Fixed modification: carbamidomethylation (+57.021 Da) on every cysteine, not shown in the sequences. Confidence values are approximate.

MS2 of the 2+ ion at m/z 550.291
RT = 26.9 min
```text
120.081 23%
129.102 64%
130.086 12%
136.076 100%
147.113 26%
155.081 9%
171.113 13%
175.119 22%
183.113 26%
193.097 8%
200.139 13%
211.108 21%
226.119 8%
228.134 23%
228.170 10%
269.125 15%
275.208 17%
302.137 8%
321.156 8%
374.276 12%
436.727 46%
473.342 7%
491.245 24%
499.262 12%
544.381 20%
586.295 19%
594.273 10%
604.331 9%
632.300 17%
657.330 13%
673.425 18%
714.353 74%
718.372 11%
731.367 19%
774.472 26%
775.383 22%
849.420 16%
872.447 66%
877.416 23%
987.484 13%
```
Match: LNPGNIGSAEK
Probability: 0.99
Other candidates: none in contention
Modified residues: none; Monoisotopic mass: 1098.5669 Da; Bonds covered: 5 of 10; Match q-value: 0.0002; Protein: 4-hydroxy-3-methylbut-2-en-1-yl diphosphate synthase (flavodoxin) (ispG, H9UBC8); Residues: 104-114; Species: Fervidobacterium pennivorans; Observed mass: 1098.567 Da
Peak labels: 147.113: y(1); 491.245: y(5); 604.331: y(6); 718.372: y(7); 872.447: y(9); 436.727: y(9)++; 228.134: b(2); 129.102: y(1)-H2O; 130.086: y(1)-NH3; 211.108: b(2)-NH3; 200.139: a(2); 269.125: int. NPG
Looks chimeric with: NRLDSAGYTEAVVKK/3 at m/z 550.97, with 275.208: y(2); 374.276: y(3); 473.342: y(4); 499.262: b(4); 544.381: y(5); 586.295: b(5); 657.330: b(6); 673.425: y(6); 714.353: b(7); 774.472: y(7); 877.416: b(8)

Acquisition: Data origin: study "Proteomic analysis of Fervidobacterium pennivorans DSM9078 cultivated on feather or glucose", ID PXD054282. Species: Fervidobacterium pennivorans DSM 9078. Sample conditions: strain: DSM 9078; genome: CP003260. Digested with trypsin. Instrument used: Orbitrap Exploris 480.